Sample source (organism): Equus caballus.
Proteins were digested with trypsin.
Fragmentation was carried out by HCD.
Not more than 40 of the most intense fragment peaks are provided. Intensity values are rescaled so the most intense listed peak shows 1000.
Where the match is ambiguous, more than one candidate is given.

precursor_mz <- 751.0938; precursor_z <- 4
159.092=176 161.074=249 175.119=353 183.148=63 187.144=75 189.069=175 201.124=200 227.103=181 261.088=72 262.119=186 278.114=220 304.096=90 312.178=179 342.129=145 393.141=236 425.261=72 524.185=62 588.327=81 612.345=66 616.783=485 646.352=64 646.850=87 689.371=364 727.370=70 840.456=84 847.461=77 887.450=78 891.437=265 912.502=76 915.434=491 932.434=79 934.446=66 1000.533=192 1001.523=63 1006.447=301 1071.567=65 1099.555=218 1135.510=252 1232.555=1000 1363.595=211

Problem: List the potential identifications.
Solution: GMDIERVNIAFNYDMPEDSDTYLHR
Estimated confidence: firm

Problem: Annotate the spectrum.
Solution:
161.074	a2
175.119	y1
189.069	b2
227.103	internal PE
262.119	internal FN
278.114	internal NY
304.096	b3
312.178	y2
342.129	internal PED
393.141	internal NYD
425.261	y3
524.185	internal NYDM
588.327	y4
616.783	y10(2+)
689.371	y5
891.437	y7
915.434	b8
1006.447	y8
1071.567	a10
1099.555	b10
1135.510	y9
1232.555	y10
1363.595	y11

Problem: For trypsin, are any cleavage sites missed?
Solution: 1: after R6.

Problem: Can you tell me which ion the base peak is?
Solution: m/z 1232.555 is labelled y10, which refers to the last 10 residues (PEDSDTYLHR), charge 1+.